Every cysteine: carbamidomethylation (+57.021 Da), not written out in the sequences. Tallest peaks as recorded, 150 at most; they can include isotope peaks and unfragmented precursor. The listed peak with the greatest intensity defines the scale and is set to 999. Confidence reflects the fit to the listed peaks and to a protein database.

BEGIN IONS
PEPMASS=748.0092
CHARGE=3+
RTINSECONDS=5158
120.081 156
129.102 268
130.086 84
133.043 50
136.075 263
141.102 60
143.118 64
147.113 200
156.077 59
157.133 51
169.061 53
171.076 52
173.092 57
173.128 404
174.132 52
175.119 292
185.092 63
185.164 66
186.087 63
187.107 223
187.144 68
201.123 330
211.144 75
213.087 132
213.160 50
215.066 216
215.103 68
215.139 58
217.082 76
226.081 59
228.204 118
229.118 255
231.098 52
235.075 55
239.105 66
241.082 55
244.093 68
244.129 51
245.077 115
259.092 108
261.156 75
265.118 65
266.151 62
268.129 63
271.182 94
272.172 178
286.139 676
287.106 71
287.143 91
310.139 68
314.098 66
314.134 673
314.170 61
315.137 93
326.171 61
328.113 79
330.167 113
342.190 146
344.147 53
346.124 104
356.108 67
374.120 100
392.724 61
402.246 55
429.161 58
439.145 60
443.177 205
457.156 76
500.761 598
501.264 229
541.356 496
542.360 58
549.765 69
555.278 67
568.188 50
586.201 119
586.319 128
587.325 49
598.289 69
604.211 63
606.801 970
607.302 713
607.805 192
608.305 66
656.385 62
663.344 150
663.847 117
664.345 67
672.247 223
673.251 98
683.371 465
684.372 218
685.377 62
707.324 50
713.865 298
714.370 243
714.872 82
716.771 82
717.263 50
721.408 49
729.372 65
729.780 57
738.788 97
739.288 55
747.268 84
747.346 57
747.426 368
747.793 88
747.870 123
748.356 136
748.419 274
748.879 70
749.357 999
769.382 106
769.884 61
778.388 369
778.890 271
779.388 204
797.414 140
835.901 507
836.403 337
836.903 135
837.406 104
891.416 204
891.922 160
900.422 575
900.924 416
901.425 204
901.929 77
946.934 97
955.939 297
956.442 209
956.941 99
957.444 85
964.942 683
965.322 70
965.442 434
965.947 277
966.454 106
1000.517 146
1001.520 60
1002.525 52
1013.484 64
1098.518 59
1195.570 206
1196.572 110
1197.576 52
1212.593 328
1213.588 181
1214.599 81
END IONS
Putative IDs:
1. (+42.01)-GDVEEDETIPDSEQDIRPR (0.90)
PTMs: acetylation on the N-terminus; Calculated mass: 2241.0033 Da; Error: +1.1 ppm; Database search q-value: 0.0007; Measured neutral mass: 2241.006 Da
Peak annotations: 175.119 y1 | 185.092 int PD-28 | 187.107 int DV-28 | 187.144 int TI-28 | 201.123 int VE-28 | 211.144 int IP | 213.087 int PD | 215.066 b2 | 215.103 int DV | 215.139 int TI | 217.082 int SE | 229.118 int VE | 231.098 int ET | 241.082 int EE-18 | 244.093 int QD | 245.077 int ED | 259.092 int EE | 271.182 y4^2 | 272.172 y2 | 286.139 a3 | 287.143 a3 M+1 | 314.134 b3 | 315.137 b3 M+1 | 326.171 int IPD | 328.113 int DET-18 | 344.147 int DVE | 346.124 int DET | 356.108 int EED-18 | 374.120 int EED | 392.724 y6^2 | 429.161 int PDSE | 443.177 b4 | 500.761 y8^2 | 501.264 y8^2 M+1 | 541.356 y4 | 542.360 y4 M+1 | 549.765 y9-17^2 | 598.289 y10-17^2 | 606.801 y10^2 | 607.302 y10^2 M+1 | 607.805 y10^2 M+2 | 608.305 y10^2 M+3 | 656.385 y5 | 663.344 y11^2 | 663.847 y11^2 M+1 | 664.345 y11^2 M+2 | 672.247 int PDSEQD | 673.251 int PDSEQD M+1 | 713.865 y12^2 | 714.370 y12^2 M+1 | 714.872 y12^2 M+2 | 769.382 y13-18^2 | 769.884 y13-18^2 M+1 | 778.388 y13^2 | 778.890 y13^2 M+1 | 779.388 y13^2 M+2 | 835.901 y14^2 | 836.403 y14^2 M+1 | 836.903 y14^2 M+2 | 837.406 y14^2 M+3 | 891.416 y15-18^2 | 891.922 y15-18^2 M+1 | 900.422 y15^2 | 900.924 y15^2 M+1 | 901.425 y15^2 M+2 | 901.929 y15^2 M+3 | 955.939 y16-18^2 | 956.442 y16-18^2 M+1 | 956.941 y16-18^2 M+2 | 957.444 y16-18^2 M+3 | 964.942 y16^2 | 965.442 y16^2 M+1 | 965.947 y16^2 M+2 | 966.454 y16^2 M+3 | 1000.517 y8 | 1001.520 y8 M+1 | 1002.525 y8 M+2 | 1098.518 y9-17 | 1195.570 y10-17 | 1196.572 y10-17 M+1 | 1197.576 y10-17 M+2 | 1212.593 y10 | 1213.588 y10 M+1 | 1214.599 y10 M+2

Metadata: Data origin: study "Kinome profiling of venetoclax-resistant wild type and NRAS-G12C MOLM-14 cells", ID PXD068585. The sample was obtained from Homo sapiens. The sample: strain: MOLM-14; material: cells; genotype: NRAS G12C; extract: multiplexed kinase inhibitor bead enrichment. Proteins were digested with trypsin. The measurements used Q Exactive HF as the mass spectrometer and HCD for fragmentation.